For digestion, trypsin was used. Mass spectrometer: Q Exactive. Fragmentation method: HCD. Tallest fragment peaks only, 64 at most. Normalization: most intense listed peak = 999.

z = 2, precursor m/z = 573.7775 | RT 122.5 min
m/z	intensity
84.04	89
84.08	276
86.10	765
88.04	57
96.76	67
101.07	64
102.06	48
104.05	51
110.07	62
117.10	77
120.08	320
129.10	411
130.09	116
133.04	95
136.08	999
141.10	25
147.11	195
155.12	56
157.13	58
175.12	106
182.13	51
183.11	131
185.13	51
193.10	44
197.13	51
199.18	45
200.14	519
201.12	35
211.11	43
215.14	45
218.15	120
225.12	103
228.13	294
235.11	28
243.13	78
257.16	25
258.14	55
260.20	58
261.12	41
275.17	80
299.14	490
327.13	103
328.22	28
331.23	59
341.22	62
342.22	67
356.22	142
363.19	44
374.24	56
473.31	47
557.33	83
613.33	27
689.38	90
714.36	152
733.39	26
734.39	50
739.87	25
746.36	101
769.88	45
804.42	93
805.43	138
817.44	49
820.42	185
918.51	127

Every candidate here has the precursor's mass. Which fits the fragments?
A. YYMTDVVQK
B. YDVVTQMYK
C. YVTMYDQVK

YYMTDVVQK, candidate A. Counting the matched b and y ions gives 7 for A, 1 for B and 2 for C.

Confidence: 99%
Assigned peaks: imm Q-NH3 (84.04); imm K-NH3 (84.08); imm D (88.04); imm Q (101.07); imm M (104.05); y1-H2O (129.10); y1-NH3 (130.09); imm Y (136.08); y1 (147.11); y2-H2O (257.16); y2-NH3 (258.14); y2 (275.17); a2 (299.14); b2 (327.13); y3 (374.24); y4 (473.31); y6 (689.38); y7 (820.42)